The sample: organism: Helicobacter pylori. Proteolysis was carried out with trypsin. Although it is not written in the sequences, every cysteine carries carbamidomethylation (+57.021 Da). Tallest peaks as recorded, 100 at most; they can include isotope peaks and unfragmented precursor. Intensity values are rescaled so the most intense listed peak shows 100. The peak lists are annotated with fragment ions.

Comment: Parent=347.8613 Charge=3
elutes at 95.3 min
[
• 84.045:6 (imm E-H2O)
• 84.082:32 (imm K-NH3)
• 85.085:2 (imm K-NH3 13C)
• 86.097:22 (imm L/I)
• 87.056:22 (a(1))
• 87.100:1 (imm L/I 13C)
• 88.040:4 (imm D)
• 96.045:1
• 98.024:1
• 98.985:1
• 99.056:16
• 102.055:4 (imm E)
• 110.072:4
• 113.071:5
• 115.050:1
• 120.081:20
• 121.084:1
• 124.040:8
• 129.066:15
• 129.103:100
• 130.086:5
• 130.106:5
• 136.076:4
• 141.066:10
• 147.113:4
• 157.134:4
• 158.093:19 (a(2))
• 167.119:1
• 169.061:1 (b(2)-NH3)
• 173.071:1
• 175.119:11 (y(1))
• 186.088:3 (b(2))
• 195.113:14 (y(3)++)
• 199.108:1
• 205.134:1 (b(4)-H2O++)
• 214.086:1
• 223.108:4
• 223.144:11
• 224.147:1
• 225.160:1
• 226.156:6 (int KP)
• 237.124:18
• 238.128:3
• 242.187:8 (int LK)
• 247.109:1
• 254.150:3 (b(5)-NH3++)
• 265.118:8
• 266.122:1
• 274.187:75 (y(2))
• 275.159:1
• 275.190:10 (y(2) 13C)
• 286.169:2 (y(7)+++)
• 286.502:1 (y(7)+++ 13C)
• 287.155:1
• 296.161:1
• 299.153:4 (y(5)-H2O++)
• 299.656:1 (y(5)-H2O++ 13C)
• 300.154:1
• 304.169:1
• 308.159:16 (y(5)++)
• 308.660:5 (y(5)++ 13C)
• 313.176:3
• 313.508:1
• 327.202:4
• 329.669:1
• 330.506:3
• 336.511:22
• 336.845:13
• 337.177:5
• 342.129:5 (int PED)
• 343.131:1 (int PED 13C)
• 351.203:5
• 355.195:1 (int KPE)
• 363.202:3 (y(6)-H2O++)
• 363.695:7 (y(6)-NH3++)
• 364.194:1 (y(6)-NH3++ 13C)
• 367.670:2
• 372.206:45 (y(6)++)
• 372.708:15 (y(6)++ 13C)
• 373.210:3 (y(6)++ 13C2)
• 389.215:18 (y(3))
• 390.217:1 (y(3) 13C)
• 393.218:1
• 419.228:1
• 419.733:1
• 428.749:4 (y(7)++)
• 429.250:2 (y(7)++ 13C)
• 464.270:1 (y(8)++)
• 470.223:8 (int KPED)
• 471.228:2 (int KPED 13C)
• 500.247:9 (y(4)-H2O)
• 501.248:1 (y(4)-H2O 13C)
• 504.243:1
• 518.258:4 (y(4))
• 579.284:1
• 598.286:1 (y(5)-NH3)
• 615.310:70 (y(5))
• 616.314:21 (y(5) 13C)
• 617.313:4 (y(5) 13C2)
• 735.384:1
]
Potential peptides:
1. NALKPEDVR [0.99]
Molecular formula: C44H76N14O15 | Error: +0.6 ppm | Explained intensity: 60% | Bonds covered: 8 of 8 | Protein: Beta-ketoacyl-[acyl-carrier-protein] synthase III (fabH, O24994) | Location: 242-250 | Measured neutral mass: 1040.562 Da | Order not fixed by the main ion series: none